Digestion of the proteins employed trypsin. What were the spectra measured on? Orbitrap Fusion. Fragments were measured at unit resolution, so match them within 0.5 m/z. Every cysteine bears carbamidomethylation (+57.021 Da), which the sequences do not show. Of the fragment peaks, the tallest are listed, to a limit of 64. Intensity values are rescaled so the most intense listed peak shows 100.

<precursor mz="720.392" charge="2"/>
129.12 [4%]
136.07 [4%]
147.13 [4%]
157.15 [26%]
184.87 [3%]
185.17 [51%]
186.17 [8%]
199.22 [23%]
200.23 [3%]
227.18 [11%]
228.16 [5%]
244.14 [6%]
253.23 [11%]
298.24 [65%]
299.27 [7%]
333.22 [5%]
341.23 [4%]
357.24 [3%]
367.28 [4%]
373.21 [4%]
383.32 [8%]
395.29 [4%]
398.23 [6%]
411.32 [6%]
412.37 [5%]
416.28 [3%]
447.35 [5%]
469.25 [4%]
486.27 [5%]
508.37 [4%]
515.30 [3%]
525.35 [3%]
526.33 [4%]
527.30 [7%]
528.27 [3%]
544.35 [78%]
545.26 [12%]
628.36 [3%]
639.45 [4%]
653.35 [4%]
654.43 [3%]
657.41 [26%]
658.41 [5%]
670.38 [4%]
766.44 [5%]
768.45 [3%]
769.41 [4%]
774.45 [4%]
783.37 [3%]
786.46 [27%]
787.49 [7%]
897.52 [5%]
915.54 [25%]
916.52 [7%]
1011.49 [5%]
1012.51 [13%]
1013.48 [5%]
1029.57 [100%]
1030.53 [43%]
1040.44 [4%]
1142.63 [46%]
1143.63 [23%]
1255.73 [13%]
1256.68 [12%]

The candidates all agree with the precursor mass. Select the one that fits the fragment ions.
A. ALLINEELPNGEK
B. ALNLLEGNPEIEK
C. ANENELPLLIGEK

Best fit: A
Matched b and y ions stand at 18 for A, 10 for B and 6 for C.

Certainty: secure, 99%
Identified fragments:
| m/z | ion |
|---|---|
| 147.13 | y1 +K |
| 333.22 | y3 +GE |
| 447.35 | y4 +N |
| 544.35 | y5 +P |
| 657.41 | y6 +L |
| 786.46 | y7 +E |
| 915.54 | y8 +E |
| 1029.57 | y9 +N |
| 515.30 | y9²⁺ |
| 1142.63 | y10 +I |
| 1255.73 | y11 +L |
| 628.36 | y11²⁺ |
| 185.17 | b2 +AL |
| 298.24 | b3 +L |
| 411.32 | b4 +I |
| 525.35 | b5 +N |
| 654.43 | b6 +E |
| 783.37 | b7 +E |
| 129.12 | y1-H2O |
| 526.33 | y5-H2O |
| 527.30 | y5-NH3 |
| 639.45 | y6-H2O |
| 768.45 | y7-H2O |
| 769.41 | y7-NH3 |
| 897.52 | y8-H2O |
| 1011.49 | y9-H2O |
| 1012.51 | y9-NH3 |
| 508.37 | b5-NH3 |
| 766.44 | b7-NH3 |
| 157.15 | a2 |
| 383.32 | a4 |
| 528.27 | y5-NH3 13C |
| 545.26 | y5 13C |
| 658.41 | y6 13C |
| 787.49 | y7 13C |
| 916.52 | y8 13C |
| 1013.48 | y9-NH3 13C |
| 1030.53 | y9 13C |
| 1143.63 | y10 13C |
| 1256.68 | y11 13C |